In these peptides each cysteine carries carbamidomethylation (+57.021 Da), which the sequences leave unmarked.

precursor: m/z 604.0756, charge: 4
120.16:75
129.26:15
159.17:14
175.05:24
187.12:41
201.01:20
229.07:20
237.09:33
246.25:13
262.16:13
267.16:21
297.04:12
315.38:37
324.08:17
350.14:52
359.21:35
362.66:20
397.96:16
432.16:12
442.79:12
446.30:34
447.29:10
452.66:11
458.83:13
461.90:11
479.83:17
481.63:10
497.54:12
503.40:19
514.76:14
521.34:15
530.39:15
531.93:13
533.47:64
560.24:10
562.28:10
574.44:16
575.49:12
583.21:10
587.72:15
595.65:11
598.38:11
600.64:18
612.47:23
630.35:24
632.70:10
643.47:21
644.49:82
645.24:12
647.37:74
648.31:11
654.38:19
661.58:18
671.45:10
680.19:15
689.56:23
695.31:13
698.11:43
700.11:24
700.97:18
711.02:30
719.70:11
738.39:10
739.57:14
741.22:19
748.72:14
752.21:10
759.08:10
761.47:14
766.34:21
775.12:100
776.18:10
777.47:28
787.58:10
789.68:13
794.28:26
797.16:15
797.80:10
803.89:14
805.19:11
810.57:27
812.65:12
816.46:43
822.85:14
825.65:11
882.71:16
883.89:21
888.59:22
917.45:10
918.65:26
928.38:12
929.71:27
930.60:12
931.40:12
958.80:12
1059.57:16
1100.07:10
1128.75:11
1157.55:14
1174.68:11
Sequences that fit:
  VHLLVVCTGDRGLAGAFNSSIAR - almost certain
Modified residues: only the fixed ones
Chemical formula: C104H173N33O31S
Theoretical neutral mass: 2412.2696 Da
Precursor mass error: +1.5 ppm
Share of listed intensity explained: 34%
Bond coverage: 15 of 22
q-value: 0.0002
From protein: ATP synthase gamma chain (atpG, A9W2R2)
Position in protein: 78-100
Organism: Methylorubrum extorquens
Order not shown by the fragments: L4-V5, V6-C7, T8-G12, A14-G15
Explained peaks: imm. F (120.16), y(1) (175.05), b(2) (237.09), y(2) (246.25), b(3) (350.14), y(3) (359.21), y(4) (446.30), y(4) 13C (447.29), b(8)^2+ or y(9)^2+ (461.90), y(5) (533.47), b(5) (562.28), y(6) (647.37), y(6) 13C (648.31), b(12)^2+ (654.38), b(13)^2+ (711.02), b(15)^2+ (775.12), y(7) (794.28), y(16)^2+ (797.16), b(16)^2+ (810.57), b(17)^2+ (883.89), y(22)^2+ (1157.55)

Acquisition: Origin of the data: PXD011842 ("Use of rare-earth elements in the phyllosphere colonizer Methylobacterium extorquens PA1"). Organism of origin: Methylorubrum extorquens PA1. The sample: strain: PA1; material: bacterial cells. The enzyme used for digestion was trypsin. Fragmentation: HCD; instrument: Orbitrap Fusion. The fragment scans are low resolution (about ±0.5 m/z).